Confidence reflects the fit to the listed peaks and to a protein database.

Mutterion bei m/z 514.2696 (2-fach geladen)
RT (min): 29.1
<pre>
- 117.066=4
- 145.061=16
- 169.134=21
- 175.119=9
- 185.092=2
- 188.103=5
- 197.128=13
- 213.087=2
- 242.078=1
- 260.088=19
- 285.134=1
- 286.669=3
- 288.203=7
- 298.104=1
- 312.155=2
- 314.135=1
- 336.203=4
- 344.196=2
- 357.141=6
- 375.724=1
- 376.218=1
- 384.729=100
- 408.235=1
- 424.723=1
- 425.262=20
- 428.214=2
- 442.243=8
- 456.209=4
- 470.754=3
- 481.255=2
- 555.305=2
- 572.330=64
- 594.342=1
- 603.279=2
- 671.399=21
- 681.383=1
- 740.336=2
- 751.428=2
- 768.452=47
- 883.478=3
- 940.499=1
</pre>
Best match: SGDPVFHIR
Confidence: secure
Next best: none in contention
Molecular formula: C46H70N14O13; Calculated mass: 1026.5247 Da; Error: -0.0 ppm; Matched intensity: 97%; Backbone bonds with an ion: 8 of 8; Precursor neutral mass: 1026.525 Da
Identified fragments: 117.066 -> a2 | 145.061 -> b2 | 169.134 -> internal-PV-CO | 175.119 -> y1 | 185.092 -> internal-DP-CO | 197.128 -> internal-PV | 213.087 -> internal-DP | 242.078 -> b3-H2O | 260.088 -> b3 | 285.134 -> internal-FH | 286.669 -> y4²⁺ | 288.203 -> y2 | 312.155 -> internal-DPV | 336.203 -> y5²⁺ | 344.196 -> internal-PVF | 357.141 -> b4 | 376.218 -> y6-NH3²⁺ | 384.729 -> y6²⁺ | 408.235 -> y3-NH3 | 425.262 -> y3 | 428.214 -> a5 | 442.243 -> y7²⁺ | 456.209 -> b5 | 470.754 -> y8²⁺ | 481.255 -> internal-PVFH | 555.305 -> y4-NH3 | 572.330 -> y4 | 594.342 -> internal-PVFHI | 603.279 -> b6 | 671.399 -> y5 | 740.336 -> b7 | 751.428 -> y6-NH3 | 768.452 -> y6 | 883.478 -> y7 | 940.499 -> y8

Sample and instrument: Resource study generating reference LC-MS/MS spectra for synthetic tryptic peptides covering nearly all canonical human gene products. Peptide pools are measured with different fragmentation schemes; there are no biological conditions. Conditions of this sample: run type: standard. Fragment ions were generated by HCD. The peptides are synthetic standards.